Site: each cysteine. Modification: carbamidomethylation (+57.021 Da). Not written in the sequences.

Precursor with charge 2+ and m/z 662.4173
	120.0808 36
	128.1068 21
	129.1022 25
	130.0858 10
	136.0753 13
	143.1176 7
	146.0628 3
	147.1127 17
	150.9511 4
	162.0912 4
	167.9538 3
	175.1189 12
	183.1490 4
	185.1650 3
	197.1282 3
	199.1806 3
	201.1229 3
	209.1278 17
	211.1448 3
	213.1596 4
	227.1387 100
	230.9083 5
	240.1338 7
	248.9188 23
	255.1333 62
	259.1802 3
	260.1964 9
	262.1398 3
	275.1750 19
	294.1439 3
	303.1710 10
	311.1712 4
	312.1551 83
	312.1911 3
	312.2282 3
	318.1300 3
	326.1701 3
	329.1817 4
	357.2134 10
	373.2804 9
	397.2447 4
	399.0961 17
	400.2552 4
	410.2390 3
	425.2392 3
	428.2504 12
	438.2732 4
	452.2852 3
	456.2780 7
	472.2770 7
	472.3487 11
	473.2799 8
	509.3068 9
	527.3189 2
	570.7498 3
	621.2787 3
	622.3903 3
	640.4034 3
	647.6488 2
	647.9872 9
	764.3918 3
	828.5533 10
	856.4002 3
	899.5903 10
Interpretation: [Delta:H(2)C(2)]-DLGIAGSIVVLLK (probable, 90%)
Monoisotopic mass: 1322.8173 Da; Share of listed intensity explained: 55%; Backbone bonds with an ion: 8 of 12; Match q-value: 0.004; Protein match: Formate--tetrahydrofolate ligase (fhs, Q73RR6); Protein positions: 235-247; Taxon: Treponema denticola; Precursor neutral mass: 1322.820 Da; Residues whose order the peaks leave open: D1-L2, G6-V9
Peak labels:
	120.0808 36 = n/a
	128.1068 21 = n/a
	129.1022 25 = y1-H2O
	130.0858 10 = y1-NH3
	136.0753 13 = n/a
	143.1176 7 = n/a
	146.0628 3 = n/a
	147.1127 17 = y1
	150.9511 4 = n/a
	162.0912 4 = n/a
	167.9538 3 = n/a
	175.1189 12 = n/a
	183.1490 4 = n/a
	185.1650 3 = int(IV-CO)
	197.1282 3 = n/a
	199.1806 3 = n/a
	201.1229 3 = int(SI)
	209.1278 17 = n/a
	211.1448 3 = n/a
	213.1596 4 = int(IV)
	227.1387 100 = a2
	230.9083 5 = n/a
	240.1338 7 = n/a
	248.9188 23 = n/a
	255.1333 62 = b2
	259.1802 3 = n/a
	260.1964 9 = y2
	262.1398 3 = n/a
	275.1750 19 = n/a
	294.1439 3 = b3-H2O
	303.1710 10 = n/a
	311.1712 4 = n/a
	312.1551 83 = b3
	312.1911 3 = n/a
	312.2282 3 = int(IVV)
	318.1300 3 = n/a
	326.1701 3 = n/a
	329.1817 4 = int(IAGS)
	357.2134 10 = int(GSIV)
	373.2804 9 = y3
	397.2447 4 = a4
	399.0961 17 = n/a
	400.2552 4 = n/a
	410.2390 3 = n/a
	425.2392 3 = b4
	428.2504 12 = n/a
	438.2732 4 = n/a
	452.2852 3 = n/a
	456.2780 7 = n/a
	472.2770 7 = n/a
	472.3487 11 = y4
	473.2799 8 = n/a
	509.3068 9 = n/a
	527.3189 2 = n/a
	570.7498 3 = n/a
	621.2787 3 = n/a
	622.3903 3 = n/a
	640.4034 3 = n/a
	647.6488 2 = n/a
	647.9872 9 = n/a
	764.3918 3 = n/a
	828.5533 10 = y8
	856.4002 3 = n/a
	899.5903 10 = y9

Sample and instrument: Species: Treponema denticola ATCC 35405. Experimental condition: strain: ATCC 35405. Digestion enzyme: trypsin. Source instrument: Q Exactive.